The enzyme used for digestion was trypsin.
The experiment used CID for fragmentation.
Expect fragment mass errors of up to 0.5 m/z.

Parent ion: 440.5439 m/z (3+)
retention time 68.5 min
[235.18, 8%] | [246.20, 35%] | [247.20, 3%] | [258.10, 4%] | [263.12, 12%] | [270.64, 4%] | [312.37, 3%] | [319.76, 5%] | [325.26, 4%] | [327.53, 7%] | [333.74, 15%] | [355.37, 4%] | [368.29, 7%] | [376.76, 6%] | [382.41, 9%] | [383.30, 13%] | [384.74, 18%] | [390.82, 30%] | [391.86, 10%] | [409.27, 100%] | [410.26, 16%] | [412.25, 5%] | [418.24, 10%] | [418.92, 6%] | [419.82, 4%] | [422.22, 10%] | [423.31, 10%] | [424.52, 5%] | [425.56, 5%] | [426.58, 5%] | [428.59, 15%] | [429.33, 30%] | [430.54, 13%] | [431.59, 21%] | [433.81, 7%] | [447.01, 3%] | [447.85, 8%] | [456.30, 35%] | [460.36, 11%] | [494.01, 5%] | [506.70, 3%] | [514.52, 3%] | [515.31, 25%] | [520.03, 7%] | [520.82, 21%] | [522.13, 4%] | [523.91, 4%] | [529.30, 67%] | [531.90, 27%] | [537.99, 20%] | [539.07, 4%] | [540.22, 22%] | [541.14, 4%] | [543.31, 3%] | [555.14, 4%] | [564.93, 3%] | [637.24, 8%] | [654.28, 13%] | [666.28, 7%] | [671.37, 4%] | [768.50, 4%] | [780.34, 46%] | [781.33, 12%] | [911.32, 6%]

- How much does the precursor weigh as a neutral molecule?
  1318.610 Da, i.e. (m/z − 1.00728) × 3.

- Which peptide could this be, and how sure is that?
  YVFQQNMYAR (confidence 0.99)

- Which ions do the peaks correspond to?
  235.18  a2
246.20  y2
263.12  b2
270.64  y4²⁺
333.74  b5²⁺
390.82  b6²⁺
409.27  y3
456.30  b7²⁺
529.30  y8²⁺
537.99  b8²⁺
540.22  y4
541.14  y4 isotope
637.24  y5-NH3
654.28  y5
666.28  b5
780.34  b6
781.33  b6 isotope
911.32  b7

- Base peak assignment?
  The peak at m/z 409.27 belongs to y3, i.e. the last 3 residues (YAR), charge 1+.

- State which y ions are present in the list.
  y2, y3, y4, y5 and y8.